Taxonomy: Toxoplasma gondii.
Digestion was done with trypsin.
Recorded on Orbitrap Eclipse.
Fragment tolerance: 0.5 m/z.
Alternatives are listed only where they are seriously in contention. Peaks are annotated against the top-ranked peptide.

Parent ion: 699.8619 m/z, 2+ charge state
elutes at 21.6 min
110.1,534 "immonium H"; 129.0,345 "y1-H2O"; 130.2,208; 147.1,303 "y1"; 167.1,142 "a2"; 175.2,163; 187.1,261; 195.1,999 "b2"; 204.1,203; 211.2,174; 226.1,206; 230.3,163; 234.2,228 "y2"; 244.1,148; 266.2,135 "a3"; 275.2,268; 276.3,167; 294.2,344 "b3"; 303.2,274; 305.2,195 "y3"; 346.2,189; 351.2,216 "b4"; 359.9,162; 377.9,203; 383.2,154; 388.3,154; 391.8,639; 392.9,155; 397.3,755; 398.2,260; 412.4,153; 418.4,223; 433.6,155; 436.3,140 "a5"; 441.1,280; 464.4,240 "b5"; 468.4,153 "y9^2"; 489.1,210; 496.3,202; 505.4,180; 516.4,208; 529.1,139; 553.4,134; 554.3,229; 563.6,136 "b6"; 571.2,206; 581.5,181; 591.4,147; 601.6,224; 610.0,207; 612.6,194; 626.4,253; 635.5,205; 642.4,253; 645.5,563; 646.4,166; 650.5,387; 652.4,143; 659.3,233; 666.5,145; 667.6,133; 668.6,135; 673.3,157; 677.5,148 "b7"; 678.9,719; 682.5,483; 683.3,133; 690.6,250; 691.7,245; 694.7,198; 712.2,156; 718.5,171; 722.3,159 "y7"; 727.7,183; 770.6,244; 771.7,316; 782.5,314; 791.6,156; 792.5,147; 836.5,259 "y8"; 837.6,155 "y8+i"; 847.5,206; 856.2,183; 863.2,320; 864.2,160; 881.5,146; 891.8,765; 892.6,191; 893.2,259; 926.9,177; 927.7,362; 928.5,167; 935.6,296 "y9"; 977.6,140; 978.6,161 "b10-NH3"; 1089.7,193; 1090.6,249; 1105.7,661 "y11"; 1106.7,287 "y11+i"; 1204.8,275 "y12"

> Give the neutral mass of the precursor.
(m/z − 1.00728) × 2 = 1397.709 Da.

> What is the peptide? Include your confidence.
  GHVGIVNAC[Carbamidomethyl]SVASK, 0.99

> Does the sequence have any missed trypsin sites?
None present.

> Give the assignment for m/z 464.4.
Assignment for m/z 464.4: b5, i.e. the first 5 residues (GHVGI), charge 1+.

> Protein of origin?
U5 snRNP-specific protein (TGME49_310860, A0A125YQE6), residues 134 to 147.